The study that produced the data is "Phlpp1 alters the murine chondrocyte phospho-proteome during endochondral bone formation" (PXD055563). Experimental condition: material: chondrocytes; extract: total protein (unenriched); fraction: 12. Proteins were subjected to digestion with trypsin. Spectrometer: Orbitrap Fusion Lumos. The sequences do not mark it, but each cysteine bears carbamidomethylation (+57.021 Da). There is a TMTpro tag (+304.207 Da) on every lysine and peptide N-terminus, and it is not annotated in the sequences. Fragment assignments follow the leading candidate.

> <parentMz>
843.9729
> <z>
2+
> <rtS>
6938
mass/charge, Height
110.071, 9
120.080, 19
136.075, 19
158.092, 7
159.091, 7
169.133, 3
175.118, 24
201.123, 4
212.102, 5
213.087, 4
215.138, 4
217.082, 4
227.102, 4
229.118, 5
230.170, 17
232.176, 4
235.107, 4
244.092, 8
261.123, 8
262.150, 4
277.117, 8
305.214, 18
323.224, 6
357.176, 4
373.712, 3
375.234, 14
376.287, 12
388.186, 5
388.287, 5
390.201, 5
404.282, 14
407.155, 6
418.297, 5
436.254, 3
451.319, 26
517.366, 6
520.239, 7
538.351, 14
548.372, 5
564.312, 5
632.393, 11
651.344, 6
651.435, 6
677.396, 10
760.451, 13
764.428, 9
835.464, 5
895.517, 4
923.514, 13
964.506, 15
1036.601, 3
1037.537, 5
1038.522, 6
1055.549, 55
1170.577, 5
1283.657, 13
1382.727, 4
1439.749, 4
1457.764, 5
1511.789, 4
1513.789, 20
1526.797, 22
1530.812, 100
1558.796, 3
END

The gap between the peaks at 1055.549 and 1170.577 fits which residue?
Measured gap 115.028 versus residue mass 115.027: a match to aspartate (D).

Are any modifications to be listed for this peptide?
Modifications to report: none.

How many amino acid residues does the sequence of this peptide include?
Peptide length = 11 residues.

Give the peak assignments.
y1 (175.118); y2 (262.150); y3 (375.234); y5 (651.344); y6 (764.428); y8 (1055.549); y9 (1170.577); y10 (1283.657); b1 (404.282); b2 (517.366); b3 (632.393); b4 (760.451); b5 (923.514); b6 (1036.601); y1-NH3 (158.092); y6-H2O^2+ (373.712); y8-H2O (1037.537); y8-NH3 (1038.522); a1 (376.287); a5 (895.517); p-NH3^2+ (835.464); internal-LDQ (357.176); internal-IFE (390.201); internal-DQY (407.155); internal-LDQY (520.239); F immonium (120.080); Y immonium (136.075); intact tag (305.214)

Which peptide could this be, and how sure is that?
VLDQYIFELSR (confidence 99%)

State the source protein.
Vitamin D-binding protein (GC, Q3MHN5, Bos taurus), residues 341 to 351.

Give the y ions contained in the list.
y1, y2, y3, y5, y6, y8, y9 and y10.